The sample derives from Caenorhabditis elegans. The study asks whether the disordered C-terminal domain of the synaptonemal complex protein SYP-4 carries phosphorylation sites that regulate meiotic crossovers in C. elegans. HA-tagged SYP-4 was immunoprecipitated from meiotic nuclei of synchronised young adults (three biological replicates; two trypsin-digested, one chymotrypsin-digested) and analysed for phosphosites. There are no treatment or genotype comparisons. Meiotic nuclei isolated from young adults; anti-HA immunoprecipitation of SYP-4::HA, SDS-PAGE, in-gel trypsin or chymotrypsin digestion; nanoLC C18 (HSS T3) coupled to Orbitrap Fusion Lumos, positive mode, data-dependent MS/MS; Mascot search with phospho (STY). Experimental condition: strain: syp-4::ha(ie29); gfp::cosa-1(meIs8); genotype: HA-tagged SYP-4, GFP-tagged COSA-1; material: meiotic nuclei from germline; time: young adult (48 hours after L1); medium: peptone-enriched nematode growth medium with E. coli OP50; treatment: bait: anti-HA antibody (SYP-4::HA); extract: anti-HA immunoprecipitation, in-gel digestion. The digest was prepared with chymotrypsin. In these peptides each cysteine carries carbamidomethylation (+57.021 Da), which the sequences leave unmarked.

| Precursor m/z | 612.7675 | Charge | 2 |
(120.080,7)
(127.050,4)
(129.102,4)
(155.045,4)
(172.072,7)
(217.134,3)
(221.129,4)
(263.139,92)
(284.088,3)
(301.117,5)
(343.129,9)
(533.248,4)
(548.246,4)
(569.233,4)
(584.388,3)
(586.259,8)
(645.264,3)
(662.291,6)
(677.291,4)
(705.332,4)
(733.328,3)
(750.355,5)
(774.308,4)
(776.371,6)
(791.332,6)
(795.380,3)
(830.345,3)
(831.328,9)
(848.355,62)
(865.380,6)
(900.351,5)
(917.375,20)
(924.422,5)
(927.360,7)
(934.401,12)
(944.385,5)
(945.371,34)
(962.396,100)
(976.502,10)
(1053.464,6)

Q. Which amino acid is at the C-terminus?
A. F, phenylalanine.

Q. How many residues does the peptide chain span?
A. 10 residues in total.

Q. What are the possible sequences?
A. GNEERFDNPF [confident, 99%]

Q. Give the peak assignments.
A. 120.08 immonium F, 155.05 b2-NH3, 172.07 b2, 263.14 y2, 284.09 b3-NH3, 301.12 b3, 533.25 internal RFDN, 548.25 internal ERFD, 569.23 b5-NH3, 586.26 b5, 705.33 a6, 733.33 b6, 795.38 y6, 830.35 b7-H2O, 831.33 b7-NH3, 848.36 b7, 924.42 y7, 934.40 a8, 944.39 b8-H2O, 945.37 b8-NH3, 962.40 b8, 1053.46 y8

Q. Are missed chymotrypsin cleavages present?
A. No cut occurred after F6, so the count is 1.